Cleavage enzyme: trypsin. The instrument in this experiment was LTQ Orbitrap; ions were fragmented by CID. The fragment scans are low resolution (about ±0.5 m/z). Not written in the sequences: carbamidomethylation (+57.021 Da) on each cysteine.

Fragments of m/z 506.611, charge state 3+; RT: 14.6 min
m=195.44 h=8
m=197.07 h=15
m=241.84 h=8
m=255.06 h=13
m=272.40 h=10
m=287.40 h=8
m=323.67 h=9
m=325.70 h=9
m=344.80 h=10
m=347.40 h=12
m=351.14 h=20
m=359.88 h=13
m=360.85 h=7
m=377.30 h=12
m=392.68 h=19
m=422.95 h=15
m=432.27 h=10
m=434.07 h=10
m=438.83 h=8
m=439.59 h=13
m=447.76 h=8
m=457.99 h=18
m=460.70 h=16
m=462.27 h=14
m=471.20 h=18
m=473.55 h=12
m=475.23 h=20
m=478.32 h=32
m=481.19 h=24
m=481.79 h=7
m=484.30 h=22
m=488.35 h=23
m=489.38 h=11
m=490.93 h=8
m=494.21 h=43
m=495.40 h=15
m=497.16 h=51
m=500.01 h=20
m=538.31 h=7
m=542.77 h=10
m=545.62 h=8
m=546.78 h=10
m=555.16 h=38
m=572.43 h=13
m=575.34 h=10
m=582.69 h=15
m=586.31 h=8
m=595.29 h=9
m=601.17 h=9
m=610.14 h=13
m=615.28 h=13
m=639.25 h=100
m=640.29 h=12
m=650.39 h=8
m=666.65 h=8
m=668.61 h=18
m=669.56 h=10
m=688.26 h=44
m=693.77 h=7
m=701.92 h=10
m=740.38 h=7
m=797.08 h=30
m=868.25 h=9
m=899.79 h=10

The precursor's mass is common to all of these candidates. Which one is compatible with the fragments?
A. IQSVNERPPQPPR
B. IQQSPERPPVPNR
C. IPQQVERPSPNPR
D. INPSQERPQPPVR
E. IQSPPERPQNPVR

Choose A, IQSVNERPPQPPR. b and y ions matched to peaks: 10 for A, 4 for B, 3 for C, 4 for D and 5 for E.

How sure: 0.95
Ion assignments: y4+ 497.16 | y9++ 545.62 | y10++ 595.29 | y11++ 639.25 | b10++ 575.34 | y10-H2O++ 586.31 | y12-H2O++ 693.77